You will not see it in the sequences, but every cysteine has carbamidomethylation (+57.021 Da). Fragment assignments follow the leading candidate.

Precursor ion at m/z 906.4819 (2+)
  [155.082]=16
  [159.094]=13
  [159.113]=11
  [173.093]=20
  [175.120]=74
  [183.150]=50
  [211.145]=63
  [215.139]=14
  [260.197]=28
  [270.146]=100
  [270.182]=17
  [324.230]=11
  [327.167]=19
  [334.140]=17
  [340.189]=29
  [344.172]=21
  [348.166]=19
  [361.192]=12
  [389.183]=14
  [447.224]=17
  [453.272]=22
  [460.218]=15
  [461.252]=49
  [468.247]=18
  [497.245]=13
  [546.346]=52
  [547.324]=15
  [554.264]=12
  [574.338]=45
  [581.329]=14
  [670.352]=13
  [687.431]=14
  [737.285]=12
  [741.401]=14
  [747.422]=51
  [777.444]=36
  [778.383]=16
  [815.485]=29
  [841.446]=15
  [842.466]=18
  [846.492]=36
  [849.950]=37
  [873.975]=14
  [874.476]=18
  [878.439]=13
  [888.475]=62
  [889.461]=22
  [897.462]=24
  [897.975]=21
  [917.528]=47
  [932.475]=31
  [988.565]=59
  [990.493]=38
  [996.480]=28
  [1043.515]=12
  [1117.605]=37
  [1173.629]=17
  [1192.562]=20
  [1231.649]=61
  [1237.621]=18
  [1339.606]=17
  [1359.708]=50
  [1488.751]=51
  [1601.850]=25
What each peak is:
y1 175.120
y6 747.422
y7 846.492
y8 917.528
y9 988.565
y10 1117.605
y11 1231.649
y12 1359.708
y13 1488.751
y14 1601.850
y15++ 849.950
b2 211.145
b3 324.230
b4 453.272
b5 581.329
a2 183.150
parent-NH3++ 897.975
internal PLE 340.189
internal PLEQ 468.247
Possible identities: {"LPLEQNEAAVSLCIVR": "90%"}
Error: -6.5 ppm
Bonds covered: 11 of 15
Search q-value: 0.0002
Observed mass: 1810.949 Da

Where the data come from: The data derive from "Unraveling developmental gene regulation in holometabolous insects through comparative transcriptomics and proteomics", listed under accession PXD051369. The sample material stems from Bombyx mori. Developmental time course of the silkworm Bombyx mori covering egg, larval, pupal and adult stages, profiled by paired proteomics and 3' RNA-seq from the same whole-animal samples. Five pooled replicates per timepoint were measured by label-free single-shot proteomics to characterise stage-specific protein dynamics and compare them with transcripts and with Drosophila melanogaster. Experimental condition: material: whole animal; time: pupa, day 3 post-pupation; stage: pupa. The proteins underwent trypsin digestion. Precursors were fragmented using HCD; instrument: Orbitrap Exploris 480.